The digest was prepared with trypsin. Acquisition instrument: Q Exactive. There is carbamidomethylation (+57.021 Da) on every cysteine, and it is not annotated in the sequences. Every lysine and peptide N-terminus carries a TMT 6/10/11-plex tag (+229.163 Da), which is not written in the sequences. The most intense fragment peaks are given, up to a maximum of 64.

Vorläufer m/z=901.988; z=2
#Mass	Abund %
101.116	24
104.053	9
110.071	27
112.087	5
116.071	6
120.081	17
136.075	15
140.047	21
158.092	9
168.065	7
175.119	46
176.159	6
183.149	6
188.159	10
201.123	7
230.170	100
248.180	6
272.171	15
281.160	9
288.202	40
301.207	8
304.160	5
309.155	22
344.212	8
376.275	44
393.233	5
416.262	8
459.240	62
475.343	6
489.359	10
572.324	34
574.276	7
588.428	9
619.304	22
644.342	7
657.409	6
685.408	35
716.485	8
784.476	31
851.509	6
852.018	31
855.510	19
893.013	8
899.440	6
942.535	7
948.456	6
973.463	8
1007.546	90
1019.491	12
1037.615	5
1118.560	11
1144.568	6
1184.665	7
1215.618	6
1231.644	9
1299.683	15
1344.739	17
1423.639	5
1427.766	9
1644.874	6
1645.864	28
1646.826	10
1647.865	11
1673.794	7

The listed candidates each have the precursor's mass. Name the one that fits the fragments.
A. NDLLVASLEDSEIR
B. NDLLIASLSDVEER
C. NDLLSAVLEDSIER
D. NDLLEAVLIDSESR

The answer is A, NDLLVASLEDSEIR. Matched b and y ions stand at 17 for A, 9 for B, 13 for C and 8 for D.

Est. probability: 99%
Fragment matches:
m/z 112.087: imm(R-NH3)
m/z 158.092: y1-NH3
m/z 175.119: y1
m/z 230.170: whole tag
m/z 288.202: y2
m/z 344.212: b1
m/z 459.240: b2
m/z 572.324: b3
m/z 619.304: y5
m/z 657.409: a4
m/z 685.408: b4
m/z 784.476: b5
m/z 855.510: b6
m/z 942.535: b7
m/z 948.456: y8
m/z 1019.491: y9
m/z 1037.615: b8-H2O
m/z 1118.560: y10
m/z 1184.665: b9
m/z 1231.644: y11
m/z 1299.683: b10
m/z 1344.739: y12